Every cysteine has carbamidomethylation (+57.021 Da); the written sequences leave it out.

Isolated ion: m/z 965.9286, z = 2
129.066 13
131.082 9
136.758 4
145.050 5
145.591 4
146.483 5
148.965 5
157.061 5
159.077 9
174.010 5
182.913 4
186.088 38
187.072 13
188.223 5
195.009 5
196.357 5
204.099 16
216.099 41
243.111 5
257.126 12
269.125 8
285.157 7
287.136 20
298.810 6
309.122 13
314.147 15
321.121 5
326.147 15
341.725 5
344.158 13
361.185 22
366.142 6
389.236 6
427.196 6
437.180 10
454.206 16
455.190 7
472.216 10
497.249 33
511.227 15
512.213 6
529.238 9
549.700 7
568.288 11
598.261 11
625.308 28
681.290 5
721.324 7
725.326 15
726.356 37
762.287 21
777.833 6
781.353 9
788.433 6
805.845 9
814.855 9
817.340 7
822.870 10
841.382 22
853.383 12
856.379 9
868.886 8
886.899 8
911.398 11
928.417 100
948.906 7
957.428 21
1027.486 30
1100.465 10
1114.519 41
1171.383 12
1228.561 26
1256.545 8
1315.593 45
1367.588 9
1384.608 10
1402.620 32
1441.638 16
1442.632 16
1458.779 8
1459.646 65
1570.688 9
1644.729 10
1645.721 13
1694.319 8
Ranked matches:
1) SAGAGQGSSNSVSDTGAHGVQG (confidence 0.99)
Modifications: none
Calculated monoisotopic mass: 1929.8413 Da
Precursor error: +0.7 ppm
Intensity explained: 75%
Source protein: Histone-lysine N-methyltransferase SETD5 (SETD5, Q9C0A6)
Neutral mass: 1929.843 Da
Stretches of unproven order: S1-A2, H18-G19, Q21-G22
Interpreted peaks: [(928.417, "y10"), (1459.646, "y16"), (1315.593, "y14"), (1114.519, "y12"), (216.099, "b3"), (186.088, "y2-H2O"), (726.356, "y8"), (497.249, "y5"), (1402.620, "y15"), (1027.486, "y11"), (625.308, "y7"), (1228.561, "y13"), (841.382, "y9"), (287.136, "b4"), (454.206, "b6-H2O"), (204.099, "y2"), (1442.632, "y16-NH3"), (1441.638, "y16-H2O"), (314.147, "int GAGQ"), (326.147, "b5-H2O"), (511.227, "b7-H2O"), (1645.721, "y18 isotope"), (344.158, "b5"), (187.072, "y2-NH3"), (129.066, "int AG"), (257.126, "int AGQ"), (598.261, "b8-H2O"), (911.398, "y10-NH3"), (568.288, "y6"), (472.216, "b6"), (822.870, "y18++"), (1644.729, "y18"), (1384.608, "y15-H2O"), (1570.688, "y17-NH3"), (131.082, "a2"), (805.845, "b19-H2O++"), (814.855, "b19++"), (159.077, "b2"), (529.238, "b7"), (886.899, "y20++"), (269.125, "b4-H2O"), (817.340, "b10"), (285.157, "y3-H2O"), (455.190, "b6-NH3"), (721.324, "y16-H2O++"), (777.833, "b18-NH3++"), (512.213, "b7-NH3"), (243.111, "int GQG")]

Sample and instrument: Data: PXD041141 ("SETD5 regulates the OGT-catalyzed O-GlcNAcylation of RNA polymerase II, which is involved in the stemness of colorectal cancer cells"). The sample material stems from Homo sapiens. Anti-FLAG immunoprecipitation of SETD5, SDS-PAGE band excision, in-gel tryptic digestion; nanoLC C18 on an Orbitrap Fusion Lumos with HCD and oxonium-ion-triggered EThcD, data-dependent acquisition. Recorded for this sample: strain: HEK293T; material: cells, anti-FLAG immunoprecipitate (SETD5 gel band); genotype: Flag-SETD5 and OGT overexpression; treatment: Thiamet-G (OGA inhibitor); extract: anti-FLAG immunoprecipitation, in-gel tryptic digest. Cleaved with trypsin. Precursors were fragmented using HCD; instrument: Orbitrap Fusion Lumos.